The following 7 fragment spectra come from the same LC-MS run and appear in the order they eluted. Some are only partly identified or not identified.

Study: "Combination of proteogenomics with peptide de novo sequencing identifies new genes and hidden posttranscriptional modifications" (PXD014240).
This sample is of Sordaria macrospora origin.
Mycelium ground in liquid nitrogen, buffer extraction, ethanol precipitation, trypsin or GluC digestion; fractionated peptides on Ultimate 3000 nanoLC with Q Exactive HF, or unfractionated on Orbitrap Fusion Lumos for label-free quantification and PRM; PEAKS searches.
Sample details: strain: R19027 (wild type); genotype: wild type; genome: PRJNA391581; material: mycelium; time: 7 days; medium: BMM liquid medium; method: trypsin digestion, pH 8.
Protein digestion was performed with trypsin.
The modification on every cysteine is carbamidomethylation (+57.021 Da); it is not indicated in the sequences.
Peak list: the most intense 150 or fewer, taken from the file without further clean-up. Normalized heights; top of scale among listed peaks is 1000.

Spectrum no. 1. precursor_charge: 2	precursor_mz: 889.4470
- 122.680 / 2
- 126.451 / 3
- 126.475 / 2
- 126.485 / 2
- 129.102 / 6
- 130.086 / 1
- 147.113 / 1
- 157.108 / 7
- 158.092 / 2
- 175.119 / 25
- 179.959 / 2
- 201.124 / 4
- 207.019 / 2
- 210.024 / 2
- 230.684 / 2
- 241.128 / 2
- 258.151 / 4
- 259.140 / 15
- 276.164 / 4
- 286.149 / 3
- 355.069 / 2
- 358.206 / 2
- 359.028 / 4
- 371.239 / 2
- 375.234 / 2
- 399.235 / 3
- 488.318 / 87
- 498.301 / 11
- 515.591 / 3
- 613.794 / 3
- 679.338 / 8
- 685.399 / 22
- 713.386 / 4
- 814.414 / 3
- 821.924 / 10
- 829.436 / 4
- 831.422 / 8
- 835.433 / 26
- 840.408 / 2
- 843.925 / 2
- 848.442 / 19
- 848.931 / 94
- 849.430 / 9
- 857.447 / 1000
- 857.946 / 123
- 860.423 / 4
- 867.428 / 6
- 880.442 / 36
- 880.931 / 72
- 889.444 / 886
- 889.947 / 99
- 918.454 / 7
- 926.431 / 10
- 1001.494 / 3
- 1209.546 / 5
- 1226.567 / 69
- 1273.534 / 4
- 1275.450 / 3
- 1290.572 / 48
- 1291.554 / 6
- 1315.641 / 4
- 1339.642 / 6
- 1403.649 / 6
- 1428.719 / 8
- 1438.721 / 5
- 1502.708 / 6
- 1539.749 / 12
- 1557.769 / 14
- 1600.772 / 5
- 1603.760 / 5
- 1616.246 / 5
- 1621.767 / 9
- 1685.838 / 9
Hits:
1) REIVTNM(+15.99)SNNDLVTR (0.60)
Explained peaks:
857.447	precursor-64^2
889.444	precursor^2
857.946	precursor-64^2+i
889.947	precursor^2+i
488.318	y4
880.931	precursor-17^2
1290.572	b11
880.442	precursor-18^2
175.119	y1
685.399	a6
259.140	y2-17
498.301	b4
1621.767	y14
831.422	y7
918.454	y8
157.108	y1-18
1502.708	b13
1403.649	b12
1438.721	b13-64
1603.760	b14
1273.534	b11-17
860.423	b7
713.386	b6
276.164	y2
286.149	b2
1001.494	y9-64
814.414	y7-17
399.235	b3
358.206	y3-17
158.092	y1-17
371.239	a3
375.234	y3

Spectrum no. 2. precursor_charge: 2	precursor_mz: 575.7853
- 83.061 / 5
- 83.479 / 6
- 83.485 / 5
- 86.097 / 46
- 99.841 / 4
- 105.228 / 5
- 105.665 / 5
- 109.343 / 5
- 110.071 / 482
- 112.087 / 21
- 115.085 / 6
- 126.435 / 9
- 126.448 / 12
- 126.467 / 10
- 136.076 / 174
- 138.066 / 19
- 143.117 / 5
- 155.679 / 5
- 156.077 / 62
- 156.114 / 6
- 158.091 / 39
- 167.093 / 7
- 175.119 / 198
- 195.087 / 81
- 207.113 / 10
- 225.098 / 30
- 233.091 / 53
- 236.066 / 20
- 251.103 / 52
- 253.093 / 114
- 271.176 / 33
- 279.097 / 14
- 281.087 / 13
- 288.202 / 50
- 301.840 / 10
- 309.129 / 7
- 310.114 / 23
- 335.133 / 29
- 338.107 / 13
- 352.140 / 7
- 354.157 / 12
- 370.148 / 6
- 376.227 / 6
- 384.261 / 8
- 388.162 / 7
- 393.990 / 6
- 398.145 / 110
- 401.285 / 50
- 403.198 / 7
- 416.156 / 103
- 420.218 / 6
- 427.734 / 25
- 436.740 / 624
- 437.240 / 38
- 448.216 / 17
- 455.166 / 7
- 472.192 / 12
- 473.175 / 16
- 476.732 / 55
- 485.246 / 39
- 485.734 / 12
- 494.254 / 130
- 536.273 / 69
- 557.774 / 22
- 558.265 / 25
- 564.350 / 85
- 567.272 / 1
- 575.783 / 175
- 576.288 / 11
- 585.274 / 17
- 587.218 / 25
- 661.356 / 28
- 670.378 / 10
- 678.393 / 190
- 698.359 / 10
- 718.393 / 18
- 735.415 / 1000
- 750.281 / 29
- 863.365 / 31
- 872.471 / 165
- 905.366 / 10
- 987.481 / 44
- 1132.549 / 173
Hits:
1) YDHFVNLSR (0.75)
2) YDHFVNSLR (0.20)
Explained peaks (top candidate):
735.415	y6
436.740	y7^2
110.071	imm(H)
175.119	y1
575.783	precursor^2
136.076	imm(Y)
872.471	y7
494.254	y8^2
253.093	internal DH
398.145	b3-18
416.156	b3
251.103	a2
86.097	imm(L/I)
158.091	y1-17
485.246	y8-18^2
437.240	y7^2+i
225.098	internal DH-28
427.734	y7-18^2
112.087	imm(R-17)
718.393	y6-17
279.097	b2
576.288	precursor^2+i
388.162	a3
567.272	precursor-17^2

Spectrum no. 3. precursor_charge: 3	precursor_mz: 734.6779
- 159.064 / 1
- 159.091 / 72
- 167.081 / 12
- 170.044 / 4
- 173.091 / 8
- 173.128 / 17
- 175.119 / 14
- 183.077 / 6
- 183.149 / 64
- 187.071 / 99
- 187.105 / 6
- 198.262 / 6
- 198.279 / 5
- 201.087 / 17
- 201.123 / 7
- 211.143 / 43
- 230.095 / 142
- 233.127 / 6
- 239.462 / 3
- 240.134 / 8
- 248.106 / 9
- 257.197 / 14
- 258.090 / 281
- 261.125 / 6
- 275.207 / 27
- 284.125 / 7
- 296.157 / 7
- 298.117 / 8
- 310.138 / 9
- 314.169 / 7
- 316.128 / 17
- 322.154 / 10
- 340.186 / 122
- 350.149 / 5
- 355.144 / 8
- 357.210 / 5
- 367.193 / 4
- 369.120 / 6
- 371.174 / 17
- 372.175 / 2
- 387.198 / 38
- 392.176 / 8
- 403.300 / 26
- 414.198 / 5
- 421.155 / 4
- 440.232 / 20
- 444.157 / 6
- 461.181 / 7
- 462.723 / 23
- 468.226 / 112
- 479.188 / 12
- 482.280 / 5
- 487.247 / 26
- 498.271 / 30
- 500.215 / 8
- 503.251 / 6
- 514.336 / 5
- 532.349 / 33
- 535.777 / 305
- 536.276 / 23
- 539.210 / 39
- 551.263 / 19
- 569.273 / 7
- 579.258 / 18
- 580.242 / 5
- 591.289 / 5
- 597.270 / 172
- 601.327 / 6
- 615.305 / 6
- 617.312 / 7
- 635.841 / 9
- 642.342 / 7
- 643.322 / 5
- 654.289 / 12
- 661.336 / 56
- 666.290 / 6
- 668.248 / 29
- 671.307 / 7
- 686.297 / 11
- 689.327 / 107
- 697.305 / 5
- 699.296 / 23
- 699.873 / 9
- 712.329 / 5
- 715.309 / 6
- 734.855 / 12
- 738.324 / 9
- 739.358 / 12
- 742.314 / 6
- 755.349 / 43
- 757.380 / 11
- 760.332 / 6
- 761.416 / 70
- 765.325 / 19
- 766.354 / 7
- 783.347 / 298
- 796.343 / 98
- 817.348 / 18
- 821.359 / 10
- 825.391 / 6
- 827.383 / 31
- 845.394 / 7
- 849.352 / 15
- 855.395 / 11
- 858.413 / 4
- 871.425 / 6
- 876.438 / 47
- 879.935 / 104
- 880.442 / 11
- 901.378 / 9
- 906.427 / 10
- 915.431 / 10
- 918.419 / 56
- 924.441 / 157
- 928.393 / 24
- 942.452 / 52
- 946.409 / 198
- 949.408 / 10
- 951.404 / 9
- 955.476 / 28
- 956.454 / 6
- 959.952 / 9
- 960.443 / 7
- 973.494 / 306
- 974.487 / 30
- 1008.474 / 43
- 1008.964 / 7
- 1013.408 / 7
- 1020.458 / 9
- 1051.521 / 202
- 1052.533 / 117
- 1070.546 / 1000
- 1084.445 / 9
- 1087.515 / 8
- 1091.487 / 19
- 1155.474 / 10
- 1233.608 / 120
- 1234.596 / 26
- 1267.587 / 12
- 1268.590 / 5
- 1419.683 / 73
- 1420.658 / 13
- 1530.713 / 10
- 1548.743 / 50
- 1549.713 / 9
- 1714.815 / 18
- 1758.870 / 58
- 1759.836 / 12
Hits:
1) GEPCPIEWYPPDNDEKKK (0.99)
Explained peaks:
1070.546	y9
973.494	y8
535.777	y9^2
783.347	internal PCPIEW
258.090	internal PC
597.270	internal PCPIE
230.095	internal PC-28
340.186	internal PIE
1233.608	y10
468.226	internal PCPI
689.327	internal PIEWY
879.935	y14^2
187.071	b2
1419.683	y11
159.091	imm(W)
761.416	y6
183.149	internal PI-28
1758.870	y14
1548.743	y12
876.438	y7
1008.474	y16^2
211.143	internal PI
539.210	internal PPDND
532.349	y4
668.248	internal PPDNDE
955.476	y8-18
275.207	y2
487.247	y8^2
403.300	y3
699.296	internal PDNDEK
536.276	y9^2+i
765.325	b7-18
316.128	internal EW
371.174	internal CPI
257.197	y2-18
479.188	internal EWY
654.289	b6
880.442	y14^2+i
1530.713	y12-18
322.154	internal WY-28
951.404	b8-18
310.138	internal PPD
959.952	y15^2
500.215	internal CPIE
298.117	internal EW-18
355.144	internal PCP
284.125	b3
461.181	internal EWY-18
617.312	y10^2
766.354	y12-17^2
444.157	b4
956.454	y8-17
871.425	y14-17^2
514.336	y4-18
350.149	internal WY
372.175	internal CPI+i

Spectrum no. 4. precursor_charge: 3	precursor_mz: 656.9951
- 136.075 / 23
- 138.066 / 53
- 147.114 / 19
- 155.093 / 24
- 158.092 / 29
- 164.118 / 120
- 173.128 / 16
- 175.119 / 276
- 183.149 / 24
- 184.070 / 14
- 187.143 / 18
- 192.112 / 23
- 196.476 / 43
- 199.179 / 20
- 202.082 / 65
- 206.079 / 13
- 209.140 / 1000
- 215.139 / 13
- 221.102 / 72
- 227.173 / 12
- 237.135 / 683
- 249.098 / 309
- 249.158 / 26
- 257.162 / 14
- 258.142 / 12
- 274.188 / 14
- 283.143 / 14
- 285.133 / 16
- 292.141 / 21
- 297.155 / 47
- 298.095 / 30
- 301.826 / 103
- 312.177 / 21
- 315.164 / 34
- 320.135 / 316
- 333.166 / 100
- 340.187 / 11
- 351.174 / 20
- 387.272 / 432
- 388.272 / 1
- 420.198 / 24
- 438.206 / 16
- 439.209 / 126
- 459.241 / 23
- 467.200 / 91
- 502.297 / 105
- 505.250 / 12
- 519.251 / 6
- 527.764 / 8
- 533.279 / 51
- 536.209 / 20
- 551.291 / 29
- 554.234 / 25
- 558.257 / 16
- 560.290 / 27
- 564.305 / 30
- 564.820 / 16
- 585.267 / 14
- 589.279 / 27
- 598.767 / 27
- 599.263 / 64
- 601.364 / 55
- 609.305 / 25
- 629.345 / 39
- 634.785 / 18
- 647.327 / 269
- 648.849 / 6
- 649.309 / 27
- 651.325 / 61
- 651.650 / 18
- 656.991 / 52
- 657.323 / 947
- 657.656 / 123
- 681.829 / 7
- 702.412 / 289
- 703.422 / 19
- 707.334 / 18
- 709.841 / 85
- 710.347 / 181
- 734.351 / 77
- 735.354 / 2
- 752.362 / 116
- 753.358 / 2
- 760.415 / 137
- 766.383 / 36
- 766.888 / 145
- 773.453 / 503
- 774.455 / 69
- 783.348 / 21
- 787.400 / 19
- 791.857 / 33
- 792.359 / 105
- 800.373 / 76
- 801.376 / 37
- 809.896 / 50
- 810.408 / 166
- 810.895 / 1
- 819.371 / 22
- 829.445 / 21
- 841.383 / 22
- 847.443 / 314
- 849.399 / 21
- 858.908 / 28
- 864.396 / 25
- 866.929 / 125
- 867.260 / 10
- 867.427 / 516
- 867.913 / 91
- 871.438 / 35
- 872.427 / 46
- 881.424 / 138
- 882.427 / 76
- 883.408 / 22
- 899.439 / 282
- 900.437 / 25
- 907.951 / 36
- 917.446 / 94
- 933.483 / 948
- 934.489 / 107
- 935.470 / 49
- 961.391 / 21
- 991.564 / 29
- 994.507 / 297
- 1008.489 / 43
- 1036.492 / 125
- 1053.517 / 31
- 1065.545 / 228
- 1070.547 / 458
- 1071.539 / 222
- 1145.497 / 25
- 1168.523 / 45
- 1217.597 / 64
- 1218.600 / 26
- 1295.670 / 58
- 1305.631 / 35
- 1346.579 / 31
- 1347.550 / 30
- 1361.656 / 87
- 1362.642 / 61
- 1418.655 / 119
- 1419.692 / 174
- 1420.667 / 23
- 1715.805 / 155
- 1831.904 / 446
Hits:
1) HVNSLGGSFHCATVDLVR (0.99)
Explained peaks:
209.140	a2
933.483	y8
237.135	b2
773.453	y7
1070.547	y9
1831.904	y17
387.272	y3
702.412	y6
899.439	b9
175.119	y1
647.327	b7-18
1715.805	y16-17
881.424	b9-18
866.929	y16^2
1036.492	b10
1418.655	y13
752.362	b8
934.489	y8+i
502.297	y4
333.166	b7^2
1361.656	y12
709.841	y13^2
734.351	b14^2
882.427	b9-18+i
774.455	y7+i
202.082	internal NS
1217.597	y10
651.325	precursor-17^3
601.364	y5
656.991	precursor^3
533.279	b5-18
809.896	y15^2
297.155	internal NSL-18
907.951	y17-17^2
766.383	y14^2
871.438	a9
315.164	internal NSL
791.857	b15^2
1053.517	y9-17
298.095	internal HC
158.092	y1-17
551.291	b5
598.767	b11^2
1218.600	y10+i
609.305	y10^2
900.437	b9+i
420.198	b4-18
783.348	b15-17^2
351.174	b3
703.422	y6+i
285.133	internal FH
438.206	b4
257.162	y2-17
274.188	y2
184.070	internal NS-18
258.142	internal SLG
753.358	b8+i
388.272	y3+i

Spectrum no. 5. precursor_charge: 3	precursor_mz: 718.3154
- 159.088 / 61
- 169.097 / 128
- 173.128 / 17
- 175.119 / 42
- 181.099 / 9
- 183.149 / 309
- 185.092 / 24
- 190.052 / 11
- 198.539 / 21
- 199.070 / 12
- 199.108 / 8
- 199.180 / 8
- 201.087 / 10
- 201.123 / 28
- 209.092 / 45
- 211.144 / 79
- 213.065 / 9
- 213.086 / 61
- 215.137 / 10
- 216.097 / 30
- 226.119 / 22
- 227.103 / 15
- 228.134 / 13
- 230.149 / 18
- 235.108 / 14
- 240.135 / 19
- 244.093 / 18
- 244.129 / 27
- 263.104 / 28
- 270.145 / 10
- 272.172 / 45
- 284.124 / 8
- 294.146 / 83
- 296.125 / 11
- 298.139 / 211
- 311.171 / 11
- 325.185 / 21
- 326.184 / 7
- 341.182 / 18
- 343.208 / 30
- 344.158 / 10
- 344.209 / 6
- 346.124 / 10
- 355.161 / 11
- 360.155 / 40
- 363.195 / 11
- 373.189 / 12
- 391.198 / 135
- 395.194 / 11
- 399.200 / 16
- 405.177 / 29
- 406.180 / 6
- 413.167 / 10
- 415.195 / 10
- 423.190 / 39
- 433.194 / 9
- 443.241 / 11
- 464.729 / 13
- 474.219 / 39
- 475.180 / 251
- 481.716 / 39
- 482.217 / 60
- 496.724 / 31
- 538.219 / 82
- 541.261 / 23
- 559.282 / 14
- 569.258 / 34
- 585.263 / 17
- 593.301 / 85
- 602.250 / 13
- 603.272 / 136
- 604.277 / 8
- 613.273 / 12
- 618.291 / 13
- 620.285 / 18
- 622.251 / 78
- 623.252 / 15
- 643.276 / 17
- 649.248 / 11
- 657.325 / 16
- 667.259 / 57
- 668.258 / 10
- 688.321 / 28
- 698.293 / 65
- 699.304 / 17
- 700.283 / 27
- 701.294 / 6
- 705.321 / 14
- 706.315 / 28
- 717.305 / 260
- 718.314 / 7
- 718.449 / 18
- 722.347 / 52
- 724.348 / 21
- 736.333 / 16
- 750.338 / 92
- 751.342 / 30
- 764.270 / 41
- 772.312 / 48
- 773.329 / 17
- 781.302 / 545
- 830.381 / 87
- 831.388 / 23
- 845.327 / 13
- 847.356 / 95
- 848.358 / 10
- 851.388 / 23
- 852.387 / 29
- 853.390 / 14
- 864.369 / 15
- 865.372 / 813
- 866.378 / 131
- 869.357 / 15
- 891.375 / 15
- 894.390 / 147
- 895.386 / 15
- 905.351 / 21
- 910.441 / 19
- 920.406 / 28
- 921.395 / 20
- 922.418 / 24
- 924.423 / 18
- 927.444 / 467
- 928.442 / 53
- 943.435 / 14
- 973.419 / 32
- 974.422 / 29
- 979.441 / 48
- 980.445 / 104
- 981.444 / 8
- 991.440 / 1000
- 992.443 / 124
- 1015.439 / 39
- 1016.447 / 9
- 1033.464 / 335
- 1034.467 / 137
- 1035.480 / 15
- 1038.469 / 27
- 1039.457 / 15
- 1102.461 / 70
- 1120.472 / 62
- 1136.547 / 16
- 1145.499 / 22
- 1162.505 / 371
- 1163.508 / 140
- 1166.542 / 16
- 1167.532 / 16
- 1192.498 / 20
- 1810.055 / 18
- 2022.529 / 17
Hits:
1) KDFPDFDPAEPINEDEM(+15.99)K (0.99)
Explained peaks:
991.440	y8
865.372	b7
781.302	y6
927.444	y8-64
1162.505	b10
1033.464	b9
183.149	internal PI-28
717.305	y6-64
475.180	internal DFPD
298.139	internal PAE
894.390	y7
1163.508	b10+i
1034.467	b9+i
603.272	b5
391.198	b3
866.378	b7+i
169.097	internal PA
992.443	y8+i
847.356	b7-18
750.338	b6
294.146	y2
538.219	y4
211.144	internal PI
1102.461	y9-18
1120.472	y9
213.086	internal PD
667.259	y5
928.442	y8-64+i
722.347	a6
764.270	y6-17
360.155	internal DFP
474.219	y4-64
481.716	b8^2
423.190	y3
569.258	internal PINED
973.419	y8-18
216.097	internal NE-28
751.342	b6+i
974.422	y8-18+i
405.177	y3-18
263.104	internal DF
244.129	b2
185.092	internal PD-28
226.119	b2-18
325.185	internal PIN
921.395	b16-18^2
230.149	y2-64
244.093	internal NE
585.263	b5-18
643.276	internal PDFDPA
895.386	y7+i
227.103	b2-17
235.108	internal DF-28
228.134	internal IN
373.189	b3-18
649.248	y5-18
395.194	internal PAEP
413.167	internal DPAE
668.258	y5+i
201.087	internal AE
848.358	b7-18+i
433.194	b7^2
284.124	internal DPA
604.277	b5+i
718.314	precursor^3
406.180	y3-18+i

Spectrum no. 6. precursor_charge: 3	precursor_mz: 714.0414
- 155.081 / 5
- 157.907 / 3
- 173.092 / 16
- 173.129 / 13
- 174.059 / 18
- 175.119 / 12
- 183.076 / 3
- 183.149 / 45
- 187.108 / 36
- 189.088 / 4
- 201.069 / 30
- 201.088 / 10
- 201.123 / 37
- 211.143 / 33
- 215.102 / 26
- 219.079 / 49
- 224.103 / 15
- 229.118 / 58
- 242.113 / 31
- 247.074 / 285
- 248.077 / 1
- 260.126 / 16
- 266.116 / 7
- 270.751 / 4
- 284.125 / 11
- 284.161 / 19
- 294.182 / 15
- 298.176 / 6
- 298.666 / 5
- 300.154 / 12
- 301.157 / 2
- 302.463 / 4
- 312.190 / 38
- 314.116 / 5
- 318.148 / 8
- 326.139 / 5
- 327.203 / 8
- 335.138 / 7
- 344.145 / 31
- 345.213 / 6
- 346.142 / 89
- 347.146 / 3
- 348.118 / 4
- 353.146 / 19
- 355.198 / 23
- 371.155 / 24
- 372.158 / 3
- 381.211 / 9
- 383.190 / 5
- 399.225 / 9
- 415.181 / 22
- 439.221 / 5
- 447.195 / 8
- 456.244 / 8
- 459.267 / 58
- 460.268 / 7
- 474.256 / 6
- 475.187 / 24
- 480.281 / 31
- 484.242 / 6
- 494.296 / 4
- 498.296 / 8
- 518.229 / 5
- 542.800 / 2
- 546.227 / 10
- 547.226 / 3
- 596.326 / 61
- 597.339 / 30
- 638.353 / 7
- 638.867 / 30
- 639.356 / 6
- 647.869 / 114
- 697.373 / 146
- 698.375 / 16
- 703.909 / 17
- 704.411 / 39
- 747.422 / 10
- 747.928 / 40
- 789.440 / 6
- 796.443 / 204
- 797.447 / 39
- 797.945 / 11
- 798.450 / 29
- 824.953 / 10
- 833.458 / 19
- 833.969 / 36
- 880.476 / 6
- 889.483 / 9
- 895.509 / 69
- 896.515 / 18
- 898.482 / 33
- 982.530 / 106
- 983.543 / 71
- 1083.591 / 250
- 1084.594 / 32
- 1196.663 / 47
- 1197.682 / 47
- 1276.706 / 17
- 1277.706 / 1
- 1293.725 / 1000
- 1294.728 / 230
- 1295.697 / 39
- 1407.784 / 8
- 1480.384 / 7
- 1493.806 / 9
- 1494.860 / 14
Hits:
1) MDVEATSLPLTSVVTHGNLR (0.99)
Explained peaks:
1293.725	y12
247.074	b2
1083.591	y10
1294.728	y12+i
796.443	y7
697.373	y6
982.530	y9
346.142	b3
895.509	y8
596.326	y5
459.267	y4
229.118	internal VE
219.079	a2
1196.663	y11
183.149	internal LP-28
797.447	y7+i
312.190	internal PLT
201.123	internal SL
187.108	internal SV
211.143	internal LP
1084.594	y10+i
344.145	internal DVE
798.450	y7+2i
215.102	internal DV
475.187	b4
415.181	internal DVEA
833.458	y16^2
896.515	y8+i
1276.706	y12-17
703.909	y13^2
173.092	internal AT
698.375	y6+i
294.182	internal PLT-18
173.129	internal SL-28
300.154	internal VEA
175.119	y1
747.422	y14^2
201.088	internal EA
546.227	b5
824.953	y16-17^2
399.225	internal TSLP
889.483	y17-17^2
318.148	a3
638.353	y12-18^2
460.268	y4+i
298.176	internal SLP
789.440	y15-17^2
518.229	a5
298.666	y5^2
155.081	internal AT-18
189.088	internal TS
347.146	b3+i
183.076	internal EA-18
547.226	b5+i
301.157	internal VEA+i
248.077	b2+i
1277.706	y12-17+i

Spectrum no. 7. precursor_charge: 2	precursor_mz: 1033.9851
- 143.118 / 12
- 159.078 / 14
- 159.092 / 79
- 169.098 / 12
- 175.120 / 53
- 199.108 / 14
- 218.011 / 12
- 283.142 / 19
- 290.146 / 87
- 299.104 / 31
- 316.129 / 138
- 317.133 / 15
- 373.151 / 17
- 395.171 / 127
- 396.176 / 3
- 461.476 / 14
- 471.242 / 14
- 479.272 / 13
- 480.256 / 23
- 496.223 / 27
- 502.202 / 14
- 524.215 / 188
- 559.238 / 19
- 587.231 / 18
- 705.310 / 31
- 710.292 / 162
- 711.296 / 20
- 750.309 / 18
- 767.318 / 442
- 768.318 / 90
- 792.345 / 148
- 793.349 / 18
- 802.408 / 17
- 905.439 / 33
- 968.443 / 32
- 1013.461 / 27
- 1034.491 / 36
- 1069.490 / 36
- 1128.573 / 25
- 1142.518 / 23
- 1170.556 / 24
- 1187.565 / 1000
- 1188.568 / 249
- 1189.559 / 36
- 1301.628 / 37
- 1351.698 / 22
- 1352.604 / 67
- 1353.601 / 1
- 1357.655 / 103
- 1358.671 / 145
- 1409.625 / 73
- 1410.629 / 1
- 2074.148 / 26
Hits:
1) (-17.03)-QPWEWGIPNAISSNVDDR (0.99)
Explained peaks:
1187.565	y11
767.318	b6
1188.568	y11+i
524.215	b4
710.292	b5
792.345	y7
316.129	internal WE
395.171	b3
1357.655	y13
768.318	b6+i
290.146	y2
159.092	imm(W)
175.120	y1
905.439	y8
705.310	y6
496.223	a4
1170.556	y11-17
711.296	b5+i
283.142	internal PNA
793.349	y7+i
373.151	internal EWG
317.133	internal WE+i
396.176	b3+i